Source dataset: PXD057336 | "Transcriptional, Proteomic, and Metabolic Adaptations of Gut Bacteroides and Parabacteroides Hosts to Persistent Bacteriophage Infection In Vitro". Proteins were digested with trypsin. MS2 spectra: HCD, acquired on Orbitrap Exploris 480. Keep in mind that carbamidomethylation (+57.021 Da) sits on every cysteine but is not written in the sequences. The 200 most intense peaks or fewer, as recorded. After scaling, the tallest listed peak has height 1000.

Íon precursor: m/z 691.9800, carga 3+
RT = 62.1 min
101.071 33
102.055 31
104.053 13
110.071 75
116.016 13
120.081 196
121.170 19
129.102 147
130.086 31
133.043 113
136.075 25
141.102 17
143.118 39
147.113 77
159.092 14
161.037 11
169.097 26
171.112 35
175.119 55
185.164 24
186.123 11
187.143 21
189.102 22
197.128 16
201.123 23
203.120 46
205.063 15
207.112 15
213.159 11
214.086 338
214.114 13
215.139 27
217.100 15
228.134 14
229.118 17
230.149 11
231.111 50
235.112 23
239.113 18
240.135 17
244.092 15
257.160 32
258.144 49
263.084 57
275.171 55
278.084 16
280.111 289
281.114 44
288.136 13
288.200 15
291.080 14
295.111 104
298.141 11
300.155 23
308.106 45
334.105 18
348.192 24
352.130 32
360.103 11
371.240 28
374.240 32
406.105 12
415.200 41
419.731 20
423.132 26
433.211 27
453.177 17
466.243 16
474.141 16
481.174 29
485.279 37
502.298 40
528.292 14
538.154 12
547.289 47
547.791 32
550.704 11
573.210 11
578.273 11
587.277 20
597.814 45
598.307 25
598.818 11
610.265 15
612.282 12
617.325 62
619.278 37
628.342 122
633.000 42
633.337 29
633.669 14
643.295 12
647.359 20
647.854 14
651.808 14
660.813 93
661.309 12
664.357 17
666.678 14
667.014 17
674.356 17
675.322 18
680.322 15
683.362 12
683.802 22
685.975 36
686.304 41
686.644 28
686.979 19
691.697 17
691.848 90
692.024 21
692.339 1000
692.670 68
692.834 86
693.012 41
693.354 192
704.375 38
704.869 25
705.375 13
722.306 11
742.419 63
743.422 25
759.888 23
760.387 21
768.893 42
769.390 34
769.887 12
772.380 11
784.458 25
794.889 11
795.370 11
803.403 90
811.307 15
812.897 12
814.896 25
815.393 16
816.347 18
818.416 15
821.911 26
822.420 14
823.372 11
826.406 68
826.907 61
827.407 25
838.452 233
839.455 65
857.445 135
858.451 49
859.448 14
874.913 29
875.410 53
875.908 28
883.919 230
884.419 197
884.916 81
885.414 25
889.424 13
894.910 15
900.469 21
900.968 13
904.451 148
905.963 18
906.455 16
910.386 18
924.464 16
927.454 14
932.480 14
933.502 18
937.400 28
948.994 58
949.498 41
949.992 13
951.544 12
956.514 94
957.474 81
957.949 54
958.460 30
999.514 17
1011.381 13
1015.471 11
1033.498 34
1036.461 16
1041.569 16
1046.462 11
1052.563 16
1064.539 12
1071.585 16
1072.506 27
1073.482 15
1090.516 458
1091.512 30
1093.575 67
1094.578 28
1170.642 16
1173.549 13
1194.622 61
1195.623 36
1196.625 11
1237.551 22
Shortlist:
1) CFDDENVTHVDGSINPVR: secure, 99%
Modifications: only the fixed ones
Intensity explained: 32%
Cleavages seen: 12 of 17
Protein match: Ribosome-binding ATPase YchF (ychF, A0A412Y1B9)
Organism: Bacteroides intestinalis
Measured neutral mass: 2072.918 Da
Order taken from the database: C1-F2, N6-V7, G12-I14, P16-V17
Matched peaks: 102.055 [immonium E] | 110.071 [immonium H] | 120.081 [immonium F] | 133.043 [a1] | 175.119 [y1] | 186.123 [y3^2] | 240.135 [internal-GSI-H2O] | 257.160 [y2-NH3] | 258.144 [internal-GSI] | 280.111 [a2] | 281.114 [a2+i] | 308.106 [b2] | 360.103 [internal-DDE] | 371.240 [y3] | 423.132 [b3] | 485.279 [y4] | 538.154 [b4] | 547.289 [y10^2] | 547.791 [y10^2+i] | 550.704 [b9-H2O^2] | 597.814 [y11^2] | 685.975 [precursor-H2O^3] | 686.304 [precursor-H2O^3+i] | 686.644 [precursor-H2O^3+2i] | 686.979 [precursor-H2O^3+3i] | 704.375 [y13^2] | 742.419 [y7] | 743.422 [y7+i] | 759.888 [y14-H2O^2] | 760.387 [y14-H2O^2+i] | 768.893 [y14^2] | 769.390 [y14^2+i] | 769.887 [y14^2+2i] | 826.406 [y15^2] | 826.907 [y15^2+i] | 827.407 [y15^2+2i] | 857.445 [y8] | 858.451 [y8+i] | 859.448 [y8+2i] | 874.913 [y16-H2O^2] | 875.410 [y16-NH3^2] | 875.908 [y16-NH3^2+i] | 883.919 [y16^2] | 884.419 [y16^2+i] | 884.916 [y16^2+2i] | 885.414 [y16^2+3i] | 956.514 [y9] | 1093.575 [y10] | 1094.578 [y10+i] | 1194.622 [y11] | 1195.623 [y11+i] | 1196.625 [y11+2i]
Probably co-isolated: FM(+15.99)GETWDQVQK, charge 2, m/z 692.81; its peaks: 147.113 [y1] | 275.171 [y2] | 295.111 [b2] | 352.130 [b3] | 374.240 [y3] | 481.174 [b4] | 502.298 [y4] | 617.325 [y5] | 803.403 [y6] | 904.451 [y7] | 1011.381 [b8] | 1033.498 [y8] | 1090.516 [y9] | 1237.551 [y10]